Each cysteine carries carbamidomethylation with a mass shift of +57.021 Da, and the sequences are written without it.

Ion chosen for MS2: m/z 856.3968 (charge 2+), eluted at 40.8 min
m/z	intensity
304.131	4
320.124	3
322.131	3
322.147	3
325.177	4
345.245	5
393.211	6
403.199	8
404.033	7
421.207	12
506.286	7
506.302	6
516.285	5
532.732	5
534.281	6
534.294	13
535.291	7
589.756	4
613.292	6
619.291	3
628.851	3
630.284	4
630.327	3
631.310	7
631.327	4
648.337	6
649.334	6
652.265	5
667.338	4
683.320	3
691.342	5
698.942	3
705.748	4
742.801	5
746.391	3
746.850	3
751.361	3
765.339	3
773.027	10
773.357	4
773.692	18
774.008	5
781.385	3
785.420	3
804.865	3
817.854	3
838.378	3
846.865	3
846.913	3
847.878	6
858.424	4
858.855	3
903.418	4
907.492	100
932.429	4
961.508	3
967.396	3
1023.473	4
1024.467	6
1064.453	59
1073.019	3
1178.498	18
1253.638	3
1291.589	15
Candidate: GYTVLNPSDLDDM[Oxidation]QK (confidence 90%)
Modifications: oxidation on M13
Formula: C72H114N18O28S
Monoisotopic mass: 1710.7771 Da
Precursor error: +1.2 ppm
Matched intensity: 39%
Cleavages seen: 6 of 14
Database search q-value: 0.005
Protein's organism: Candidatus Lokiarchaeum
Precursor neutral mass: 1710.779 Da
Matched peaks:
304.131	4	b3-H2O+
320.124	3	unassigned
322.131	3	unassigned
322.147	3	unassigned
325.177	4	unassigned
345.245	5	unassigned
393.211	6	a4+
403.199	8	b4-H2O+
404.033	7	unassigned
421.207	12	b4+
506.286	7	unassigned
506.302	6	a5+
516.285	5	b5-H2O+
532.732	5	y9++
534.281	6	unassigned
534.294	13	b5+
535.291	7	unassigned
589.756	4	y10++
613.292	6	unassigned
619.291	3	unassigned
628.851	3	unassigned
630.284	4	unassigned
630.327	3	b6-H2O+
631.310	7	b6-NH3+
631.327	4	unassigned
648.337	6	b6+
649.334	6	unassigned
652.265	5	y5+
667.338	4	unassigned
683.320	3	unassigned
691.342	5	unassigned
698.942	3	unassigned
705.748	4	unassigned
742.801	5	unassigned
746.391	3	unassigned
746.850	3	unassigned
751.361	3	unassigned
765.339	3	y6+
773.027	10	unassigned
773.357	4	unassigned
773.692	18	unassigned
774.008	5	unassigned
781.385	3	unassigned
785.420	3	unassigned
804.865	3	unassigned
817.854	3	unassigned
838.378	3	unassigned
846.865	3	unassigned
846.913	3	unassigned
847.878	6	precursor-NH3++
858.424	4	unassigned
858.855	3	unassigned
903.418	4	unassigned
907.492	100	unassigned
932.429	4	unassigned
961.508	3	unassigned
967.396	3	y8+
1023.473	4	unassigned
1024.467	6	unassigned
1064.453	59	y9+
1073.019	3	unassigned
1178.498	18	y10+
1253.638	3	unassigned
1291.589	15	y11+

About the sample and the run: The analysed material came from Candidatus Lokiarchaeum ossiferum. Mild formaldehyde crosslinking, detergent lysis, anti-Lokiactin or IgG magnetic-bead IP; on-bead LysC/trypsin digestion, C18 StageTips; nanoLC (Aurora C18, 60 min gradient) on timsTOF HT in DDA-PASEF mode; FragPipe label-free quantification. Sample details: material: formaldehyde-crosslinked cell lysate; treatment: anti-Lokiactin antibody pull-down; extract: immunoprecipitation, on-bead digest. Proteolysis was carried out with trypsin. Instrument | timsTOF HT.